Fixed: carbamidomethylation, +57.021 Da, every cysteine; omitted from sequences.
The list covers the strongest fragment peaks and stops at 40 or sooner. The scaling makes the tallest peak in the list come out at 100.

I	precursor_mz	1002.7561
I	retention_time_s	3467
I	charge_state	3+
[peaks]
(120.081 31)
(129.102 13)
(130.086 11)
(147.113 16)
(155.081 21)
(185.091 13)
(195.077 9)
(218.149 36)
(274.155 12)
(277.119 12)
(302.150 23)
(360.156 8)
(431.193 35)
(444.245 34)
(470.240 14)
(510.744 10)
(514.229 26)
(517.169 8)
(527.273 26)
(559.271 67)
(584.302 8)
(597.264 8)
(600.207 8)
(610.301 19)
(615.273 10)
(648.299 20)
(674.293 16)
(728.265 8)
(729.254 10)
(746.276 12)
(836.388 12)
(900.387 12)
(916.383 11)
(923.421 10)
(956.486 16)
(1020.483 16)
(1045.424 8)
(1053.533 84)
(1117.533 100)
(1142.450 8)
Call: MDSS[Phospho]NTQGIENPGFETTPPFQGM[Oxidation]PEAK
Confidence in the match: 0.35
Other contenders: MDS[Phospho]SNTQGIENPGFETTPPFQGM[Oxidation]PEAK (prob. 0.35); MDSSNT[Phospho]QGIENPGFETTPPFQGM[Oxidation]PEAK (prob. 0.10)
Measured neutral mass: 3005.246 Da
What each peak is, taking the likeliest candidate:
m/z 1117.533: y10
m/z 1053.533: y10-CH4SO
m/z 559.271: y10(2+)
m/z 218.149: y2
m/z 431.193: int PGFE
m/z 444.245: y4
m/z 120.081: immonium F
m/z 527.273: y10-CH4SO(2+)
m/z 302.150: int PGF
m/z 155.081: int PG
m/z 648.299: y6
m/z 147.113: y1
m/z 1020.483: y9
m/z 674.293: int PPFQGM[Oxidation]
m/z 956.486: y9-CH4SO
m/z 470.240: int PPFQ
m/z 129.102: y1-H2O
m/z 277.119: int FE
m/z 746.276: b7-H3PO4
m/z 916.383: b9-H3PO4
m/z 130.086: y1-NH3
m/z 923.421: y8
m/z 510.744: y9(2+)
m/z 1045.424: b10-H3PO4
m/z 517.169: b5-H3PO4
m/z 584.302: y6-CH4SO

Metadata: Taxon: Mus musculus. The study tests whether the sulforaphane complex SFX-01 inhibits hyperactive Shp2 in a Ptpn11 D61G mouse model of Noonan syndrome. For phosphoproteomics, CD11b+ myeloid bone marrow cells from wild-type or Ptpn11 D61G heterozygous mice were treated with PBS or 10 µM SFX-01 for 2 h, and their phosphopeptides were profiled. Cleavage enzyme: trypsin. The data come from Q Exactive.